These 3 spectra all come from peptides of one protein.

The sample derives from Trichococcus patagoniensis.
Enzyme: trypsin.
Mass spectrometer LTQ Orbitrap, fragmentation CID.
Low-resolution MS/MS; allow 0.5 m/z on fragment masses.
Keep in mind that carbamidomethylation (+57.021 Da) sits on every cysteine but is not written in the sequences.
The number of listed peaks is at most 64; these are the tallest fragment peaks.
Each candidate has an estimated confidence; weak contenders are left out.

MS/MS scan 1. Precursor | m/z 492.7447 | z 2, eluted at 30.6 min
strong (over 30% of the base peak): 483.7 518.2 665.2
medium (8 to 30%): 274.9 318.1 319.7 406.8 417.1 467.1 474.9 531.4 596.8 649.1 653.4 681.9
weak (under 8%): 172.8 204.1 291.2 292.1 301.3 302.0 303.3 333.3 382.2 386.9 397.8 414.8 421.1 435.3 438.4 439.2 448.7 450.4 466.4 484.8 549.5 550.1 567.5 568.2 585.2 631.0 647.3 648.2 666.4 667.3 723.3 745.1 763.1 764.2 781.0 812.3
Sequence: DGFFTVNGK, probability 99%
Fragment ions: 204.1 (y2), 318.1 (y3), 319.7 (b3), 406.8 (y7 2+), 417.1 (y4), 439.2 (a4), 467.1 (b4), 483.7 (parent-H2O 2+), 518.2 (y5), 550.1 (b5-H2O), 568.2 (b5), 647.3 (y6-H2O), 649.1 (b6-H2O), 665.2 (y6), 666.4 (y6 M+1), 667.3 (b6), 763.1 (b7-H2O), 812.3 (y7)

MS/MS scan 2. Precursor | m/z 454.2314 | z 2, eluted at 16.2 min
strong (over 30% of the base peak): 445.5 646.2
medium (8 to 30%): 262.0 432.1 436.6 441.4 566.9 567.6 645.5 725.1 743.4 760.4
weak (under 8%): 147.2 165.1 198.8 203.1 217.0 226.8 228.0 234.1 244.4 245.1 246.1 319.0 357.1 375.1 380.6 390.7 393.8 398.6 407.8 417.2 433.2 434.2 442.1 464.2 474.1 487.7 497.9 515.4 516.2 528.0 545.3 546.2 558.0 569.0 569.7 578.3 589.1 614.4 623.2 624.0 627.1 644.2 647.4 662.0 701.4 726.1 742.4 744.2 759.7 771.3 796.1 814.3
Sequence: FNGDVEVK, probability 99%
Fragment ions: 245.1 (b2-NH3), 246.1 (y2), 262.0 (b2), 375.1 (y3), 417.2 (b4-NH3), 445.5 (parent-H2O 2+), 474.1 (y4), 644.2 (b6-H2O), 646.2 (y6), 647.4 (y6 M+1), 743.4 (b7-H2O or y7-NH3), 760.4 (y7)

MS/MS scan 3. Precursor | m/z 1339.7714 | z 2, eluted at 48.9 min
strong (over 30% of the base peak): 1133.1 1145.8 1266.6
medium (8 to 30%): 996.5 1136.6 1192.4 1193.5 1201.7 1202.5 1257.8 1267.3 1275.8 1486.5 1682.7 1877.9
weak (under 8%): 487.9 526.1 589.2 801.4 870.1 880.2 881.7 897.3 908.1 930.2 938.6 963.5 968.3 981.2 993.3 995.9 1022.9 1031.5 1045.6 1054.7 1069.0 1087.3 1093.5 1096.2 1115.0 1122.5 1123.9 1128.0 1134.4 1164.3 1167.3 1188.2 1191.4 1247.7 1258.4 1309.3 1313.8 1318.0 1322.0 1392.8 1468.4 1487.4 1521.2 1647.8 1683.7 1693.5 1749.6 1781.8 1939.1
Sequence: GKLDGAAQRVPVPTGSLTELVTVLEK, probability 99%
Fragment ions: 589.2 (y5), 801.4 (y7), 880.2 (b9-NH3), 897.3 (b9), 968.3 (a10), 996.5 (b10), 1031.5 (y9), 1069.0 (y20 2+), 1093.5 (b11), 1133.1 (y22 2+), 1136.6 (b23-H2O 2+), 1145.8 (b23 2+), 1192.4 (b12), 1193.5 (b12 M+1), 1202.5 (b24 2+), 1257.8 (b25-H2O 2+), 1266.6 (b25 2+), 1486.5 (y14), 1487.4 (y14 M+1), 1647.8 (b17), 1682.7 (y16), 1683.7 (y16 M+1), 1781.8 (y17), 1877.9 (b19)

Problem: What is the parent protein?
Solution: Glyceraldehyde-3-phosphate dehydrogenase (C8U37_105161, A0A2T5IN64).

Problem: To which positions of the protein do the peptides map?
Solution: FNGDVEVK (54-61), DGFFTVNGK (62-70), GKLDGAAQRVPVPTGSLTELVTVLEK (226-251).

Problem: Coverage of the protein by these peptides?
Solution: 43 of 333 residues (13%).